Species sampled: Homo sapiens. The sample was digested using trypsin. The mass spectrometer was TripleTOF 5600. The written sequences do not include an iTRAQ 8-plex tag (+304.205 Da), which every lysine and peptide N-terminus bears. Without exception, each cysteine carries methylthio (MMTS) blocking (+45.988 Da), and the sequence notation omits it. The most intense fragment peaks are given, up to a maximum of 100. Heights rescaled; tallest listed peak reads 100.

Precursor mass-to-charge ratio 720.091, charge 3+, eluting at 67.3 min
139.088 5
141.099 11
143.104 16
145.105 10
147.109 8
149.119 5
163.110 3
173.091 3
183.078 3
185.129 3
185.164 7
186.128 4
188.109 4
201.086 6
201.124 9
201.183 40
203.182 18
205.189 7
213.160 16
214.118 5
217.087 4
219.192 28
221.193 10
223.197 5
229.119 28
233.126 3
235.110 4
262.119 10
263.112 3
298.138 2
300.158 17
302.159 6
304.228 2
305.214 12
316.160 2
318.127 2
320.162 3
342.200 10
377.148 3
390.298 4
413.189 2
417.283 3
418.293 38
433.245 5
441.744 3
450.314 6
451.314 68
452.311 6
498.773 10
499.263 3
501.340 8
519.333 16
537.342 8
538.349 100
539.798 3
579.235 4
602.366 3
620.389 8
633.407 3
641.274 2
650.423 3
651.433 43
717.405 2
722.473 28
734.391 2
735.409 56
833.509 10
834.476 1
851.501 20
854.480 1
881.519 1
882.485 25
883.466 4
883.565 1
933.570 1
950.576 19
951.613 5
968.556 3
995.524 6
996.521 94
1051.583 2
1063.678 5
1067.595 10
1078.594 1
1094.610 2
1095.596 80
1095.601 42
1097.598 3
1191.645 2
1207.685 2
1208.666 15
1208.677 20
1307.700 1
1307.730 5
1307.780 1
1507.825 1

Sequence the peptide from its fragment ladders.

Precursor m/z 720.091, charge 3+, neutral mass 2157.251 Da.

y series, read from the C-terminus, beginning at water plus a proton (19.018):
y1 451.314: +432.296 = K(+304.21)
y2 538.349: +87.035 = S
y3 651.433: +113.084 = L/I
y4 722.473: +71.040 = A
y5 851.501: +129.028 = E
y6 950.576: +99.075 = V
y7 1063.678: +113.102 = L/I
From: last y ion; to: whole peptide (MH+); difference: 1094.58 = an open gap

b series, reading in from the N-terminus, initial value a proton (1.007):
b1 418.293: +417.286 = L/I with the terminal +304.21
b3 620.389: +202.096 = a gap, perhaps A + M, or T + T
b4 735.409: +115.020 = D
b5 882.485: +147.076 = F
b6 996.521: +114.036 = N
b7 1095.601: +99.080 = V
b8 1208.677: +113.076 = L/I
b9 1307.730: +99.053 = V
b11 1507.825: +200.095 = a gap, perhaps A + E
(MH+ - H2O) less the final b ion: 632.42 = an open gap

So far the sequence reads L{202.096}DFNVLVEALSK, with masses in place of the unread parts. Any L could be I.

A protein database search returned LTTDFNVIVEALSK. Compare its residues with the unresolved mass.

202.096 Da is TT, whose residues add up to 202.095.
Calculated mass 2157.251 Da; observed 2157.251 Da.

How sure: 99%
Annotation:
451.314  y1+
538.349  y2+
651.433  y3+
722.473  y4+
851.501  y5+
950.576  y6+
1063.678  y7+
418.293  b1+
620.389  b3+
735.409  b4+
882.485  b5+
996.521  b6+
1095.601  b7+
1208.677  b8+
1307.730  b9+
1507.825  b11+
833.509  y5-H2O+
834.476  y5-NH3+
933.570  y6-NH3+
501.340  b2-H2O+
717.405  b4-H2O+
1191.645  b8-NH3+
390.298  a1+
1067.595  a7+
173.091  int(EA-CO)
185.129  int(AL)
185.164  int(VI-CO)
201.086  int(EA)
201.124  int(LS)
213.160  int(VI)
214.118  int(NV)
229.119  int(VE)
262.119  int(FN)
318.127  int(TTD)
342.200  int(IVE)